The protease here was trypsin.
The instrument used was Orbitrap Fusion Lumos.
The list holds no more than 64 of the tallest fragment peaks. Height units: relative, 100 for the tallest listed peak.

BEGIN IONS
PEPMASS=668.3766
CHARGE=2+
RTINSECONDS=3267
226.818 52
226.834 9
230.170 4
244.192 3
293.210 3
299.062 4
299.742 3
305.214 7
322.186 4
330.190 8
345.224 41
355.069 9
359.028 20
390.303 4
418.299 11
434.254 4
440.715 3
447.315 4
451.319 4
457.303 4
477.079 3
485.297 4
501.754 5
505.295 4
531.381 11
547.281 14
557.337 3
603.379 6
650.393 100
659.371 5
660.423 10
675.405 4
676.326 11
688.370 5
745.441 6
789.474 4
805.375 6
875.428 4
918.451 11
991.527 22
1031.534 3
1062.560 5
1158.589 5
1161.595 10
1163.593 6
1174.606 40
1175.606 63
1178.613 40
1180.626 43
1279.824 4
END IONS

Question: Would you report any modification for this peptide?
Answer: Yes, specifically a TMTpro tag on the N-terminus and deamidation on Q3.

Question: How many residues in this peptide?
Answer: Length: 9 residues.

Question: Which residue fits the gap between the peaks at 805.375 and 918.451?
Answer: Subtraction gives 113.076, which matches the residue mass of leucine or isoleucine (L/I) (113.084).

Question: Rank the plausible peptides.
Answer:
- (tmtpro)-LIQ(deam)ESDAVR: 0.99

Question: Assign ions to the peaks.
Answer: intact tag (305.214) | y3 (345.224) | a1 (390.303) | b1 (418.299) | b2 (531.381) | y5 (547.281) | precursor-H2O(2+) (659.371) | b3 (660.423) | y6 (676.326) | b4 (789.474) | y7 (805.375) | y8 (918.451) | b6 (991.527) | b7 (1062.560)

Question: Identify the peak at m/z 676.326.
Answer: What appears at m/z 676.326 is y6, namely the last 6 residues (ESDAVR), charge 1+.

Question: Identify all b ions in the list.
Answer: b1, b2, b3, b4, b6 and b7.

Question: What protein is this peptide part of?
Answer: Acyl-coenzyme A dehydrogenase (Bd2174, Q6ML47), residues 789 to 797.